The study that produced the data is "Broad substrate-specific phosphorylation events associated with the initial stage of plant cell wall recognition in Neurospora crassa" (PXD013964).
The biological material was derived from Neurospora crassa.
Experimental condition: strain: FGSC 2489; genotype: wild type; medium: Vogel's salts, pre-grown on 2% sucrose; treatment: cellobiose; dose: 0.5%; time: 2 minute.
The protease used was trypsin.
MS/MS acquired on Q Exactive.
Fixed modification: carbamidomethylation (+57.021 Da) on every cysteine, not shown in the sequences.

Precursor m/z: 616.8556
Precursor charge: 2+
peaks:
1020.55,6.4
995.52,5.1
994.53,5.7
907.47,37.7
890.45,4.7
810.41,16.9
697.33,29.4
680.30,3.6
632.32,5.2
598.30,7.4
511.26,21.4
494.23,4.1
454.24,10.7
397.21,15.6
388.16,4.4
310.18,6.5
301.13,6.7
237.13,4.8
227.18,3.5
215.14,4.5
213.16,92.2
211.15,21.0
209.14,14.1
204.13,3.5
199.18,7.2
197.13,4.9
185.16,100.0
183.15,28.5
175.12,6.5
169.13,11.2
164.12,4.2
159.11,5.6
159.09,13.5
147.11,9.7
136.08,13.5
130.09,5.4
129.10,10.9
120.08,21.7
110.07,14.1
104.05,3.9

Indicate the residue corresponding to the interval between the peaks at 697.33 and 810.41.
Peak-to-peak difference 113.08; matches leucine or isoleucine (L/I), residue mass 113.08.

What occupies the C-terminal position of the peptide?
Lysine [K].

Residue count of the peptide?
10 residues.

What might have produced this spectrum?
VLLPLWNSYK (99%)

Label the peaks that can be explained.
129.10: y1-H2O
130.09: y1-NH3
136.08: imm. Y
147.11: y1
159.09: imm. W
183.15: internal LP-CO
185.16: a2
199.18: internal LL-CO
211.15: internal LP
213.16: b2
227.18: internal LL
301.13: internal WN
310.18: y2
388.16: internal WNS
454.24: y7++
494.23: y4-NH3
511.26: y4
598.30: internal PLWNS
680.30: y5-NH3
697.33: y5
810.41: y6
890.45: y7-NH3
907.47: y7
1020.55: y8